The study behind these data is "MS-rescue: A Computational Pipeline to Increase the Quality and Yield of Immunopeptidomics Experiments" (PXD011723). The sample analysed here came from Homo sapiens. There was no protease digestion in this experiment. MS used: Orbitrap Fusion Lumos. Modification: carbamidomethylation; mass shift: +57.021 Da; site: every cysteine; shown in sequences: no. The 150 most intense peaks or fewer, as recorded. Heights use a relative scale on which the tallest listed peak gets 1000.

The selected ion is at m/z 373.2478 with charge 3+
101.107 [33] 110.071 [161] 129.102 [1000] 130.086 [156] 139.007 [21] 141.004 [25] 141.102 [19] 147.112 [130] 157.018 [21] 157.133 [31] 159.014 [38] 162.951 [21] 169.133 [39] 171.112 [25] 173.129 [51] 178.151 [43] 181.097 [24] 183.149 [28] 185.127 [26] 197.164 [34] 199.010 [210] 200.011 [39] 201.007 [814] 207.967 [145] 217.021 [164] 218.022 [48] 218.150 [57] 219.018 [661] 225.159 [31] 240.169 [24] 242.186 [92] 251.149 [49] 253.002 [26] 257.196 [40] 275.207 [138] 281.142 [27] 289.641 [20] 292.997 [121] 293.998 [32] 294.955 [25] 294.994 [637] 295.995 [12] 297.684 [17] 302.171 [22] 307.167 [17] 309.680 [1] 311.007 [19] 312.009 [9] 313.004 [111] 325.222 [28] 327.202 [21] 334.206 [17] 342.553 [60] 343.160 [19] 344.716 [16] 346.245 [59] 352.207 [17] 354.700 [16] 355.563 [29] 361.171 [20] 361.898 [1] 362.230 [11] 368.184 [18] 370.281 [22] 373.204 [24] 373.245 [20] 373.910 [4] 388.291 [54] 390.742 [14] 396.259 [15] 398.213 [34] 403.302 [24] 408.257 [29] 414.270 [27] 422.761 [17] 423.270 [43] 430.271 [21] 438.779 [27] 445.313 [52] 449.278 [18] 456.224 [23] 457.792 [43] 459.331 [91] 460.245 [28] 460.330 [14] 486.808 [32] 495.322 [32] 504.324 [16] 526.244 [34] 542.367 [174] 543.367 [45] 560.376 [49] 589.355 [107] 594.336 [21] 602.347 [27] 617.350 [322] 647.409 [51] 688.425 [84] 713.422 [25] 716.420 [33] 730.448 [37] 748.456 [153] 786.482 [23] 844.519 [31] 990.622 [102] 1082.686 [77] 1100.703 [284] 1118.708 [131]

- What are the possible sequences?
  KLKTSTAIKK
Confidence: confident

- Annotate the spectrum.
  - a1, 101.107
- y1-H2O, 129.102
- y1-NH3, 130.086
- y1, 147.112
- b2-NH3, 225.159
- b2, 242.186
- y2-H2O, 257.196
- y2, 275.207
- b3, 370.281
- precursor+++, 373.245
- y3, 388.291
- y8++, 438.779
- y4, 459.331
- y4 isotope, 460.330
- y9-NH3++, 486.808
- y9++, 495.322
- y5-H2O, 542.367
- y5-H2O isotope, 543.367
- y5, 560.376
- y6, 647.409
- b7-NH3, 713.422
- b7, 730.448
- y7, 748.456

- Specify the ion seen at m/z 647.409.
  The signal at m/z 647.409 is annotated y6: the last 6 residues (STAIKK), charge 1+.

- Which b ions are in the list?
  b2, b3 and b7.